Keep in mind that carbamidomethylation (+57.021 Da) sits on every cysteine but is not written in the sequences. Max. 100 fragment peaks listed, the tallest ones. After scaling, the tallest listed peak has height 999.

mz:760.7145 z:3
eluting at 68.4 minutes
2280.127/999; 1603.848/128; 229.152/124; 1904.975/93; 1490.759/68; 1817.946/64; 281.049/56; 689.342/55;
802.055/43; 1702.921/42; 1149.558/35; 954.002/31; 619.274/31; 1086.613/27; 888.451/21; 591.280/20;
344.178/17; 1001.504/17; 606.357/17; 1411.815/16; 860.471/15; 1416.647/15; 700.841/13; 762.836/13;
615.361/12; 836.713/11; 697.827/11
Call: GGFNSDVLIIDTENTFRPER, probability 0.90
Formula: C99H154N28O34 | Calculated monoisotopic mass: 2279.1182 Da | Error: +1.5 ppm | Intensity explained: 76% | Cleavages seen: 7 of 19 | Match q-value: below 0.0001 | Protein: DNA repair and recombination protein RadA (radA, A0A1N5SRZ5) | Neutral mass: 2279.122 Da | Residues whose order the peaks leave open: G1-N4, I10-D11, T12-R20
Marked peaks: parent 2280.127, y(13) 1603.848, y(16) 1904.975, y(12) 1490.759, y(15) 1817.946, y(11)(2+) 689.342, y(14) 1702.921, y(9) 1149.558, y(5)-17(2+) 344.178, y(17)-17(2+) 1001.504

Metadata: Sample source (organism): Cuniculiplasma divulgatum. Cells bead-beaten in ammonium bicarbonate with protease inhibitors; RapiGest denaturation, DTT/iodoacetamide, overnight trypsin digestion; glycophosphorylase B standard spiked; nanoACQUITY UPLC with SYNAPT G2-Si label-free quantification. Sample details: strain: S5 (JCM 30642T); material: cells; medium: modified DSMZ medium 88. The proteins underwent trypsin digestion.